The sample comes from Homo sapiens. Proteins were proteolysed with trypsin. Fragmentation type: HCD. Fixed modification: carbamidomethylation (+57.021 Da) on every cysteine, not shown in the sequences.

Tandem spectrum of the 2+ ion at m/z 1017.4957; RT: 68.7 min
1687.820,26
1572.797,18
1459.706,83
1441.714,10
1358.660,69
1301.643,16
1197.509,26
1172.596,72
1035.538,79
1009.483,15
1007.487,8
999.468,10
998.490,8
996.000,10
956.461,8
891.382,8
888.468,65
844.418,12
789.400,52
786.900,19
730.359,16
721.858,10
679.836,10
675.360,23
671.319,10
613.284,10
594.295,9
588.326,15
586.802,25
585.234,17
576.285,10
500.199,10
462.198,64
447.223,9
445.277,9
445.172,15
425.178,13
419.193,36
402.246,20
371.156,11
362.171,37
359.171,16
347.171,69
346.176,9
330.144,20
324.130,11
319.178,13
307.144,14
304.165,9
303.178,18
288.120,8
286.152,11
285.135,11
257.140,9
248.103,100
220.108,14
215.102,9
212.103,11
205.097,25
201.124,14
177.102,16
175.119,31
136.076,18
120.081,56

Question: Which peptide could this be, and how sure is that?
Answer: [Carbamyl]-GFVDITGEHFVNSWVQR
Conf.: 0.99

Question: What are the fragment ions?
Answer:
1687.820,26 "y(14)"
1572.797,18 "y(13)"
1459.706,83 "y(12)"
1441.714,10 "unknown"
1358.660,69 "y(11)"
1301.643,16 "y(10)"
1197.509,26 "unknown"
1172.596,72 "y(9)"
1035.538,79 "y(8)"
1009.483,15 "unknown"
1007.487,8 "unknown"
999.468,10 "unknown"
998.490,8 "unknown"
996.000,10 "unknown"
956.461,8 "unknown"
891.382,8 "unknown"
888.468,65 "y(7)"
844.418,12 "y(14)^2"
789.400,52 "y(6)"
786.900,19 "y(13)^2"
730.359,16 "y(12)^2"
721.858,10 "unknown"
679.836,10 "y(11)^2"
675.360,23 "y(5)"
671.319,10 "b(12)-H2O^2"
613.284,10 "unknown"
594.295,9 "unknown"
588.326,15 "y(4)"
586.802,25 "y(9)^2"
585.234,17 "unknown"
576.285,10 "unknown"
500.199,10 "unknown"
462.198,64 "b(4)"
447.223,9 "unknown"
445.277,9 "unknown"
445.172,15 "unknown"
425.178,13 "internal-TGEH"
419.193,36 "unknown"
402.246,20 "y(3)"
371.156,11 "unknown"
362.171,37 "internal-FVD"
359.171,16 "unknown"
347.171,69 "b(3)"
346.176,9 "unknown"
330.144,20 "unknown"
324.130,11 "internal-GEH"
319.178,13 "a(3)"
307.144,14 "unknown"
304.165,9 "unknown"
303.178,18 "y(2)"
288.120,8 "internal-TGE"
286.152,11 "y(2)-NH3"
285.135,11 "internal-HF"
257.140,9 "internal-HF-CO"
248.103,100 "b(2)"
220.108,14 "a(2)"
215.102,9 "internal-VD"
212.103,11 "unknown"
205.097,25 "unknown"
201.124,14 "unknown"
177.102,16 "unknown"
175.119,31 "y(1)"
136.076,18 "unknown"
120.081,56 "immonium F"

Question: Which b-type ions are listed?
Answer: b2, b3 and b4.

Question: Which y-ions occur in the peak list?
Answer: y1, y2, y3, y4, y5, y6, y7, y8, y9, y10, y11, y12, y13 and y14.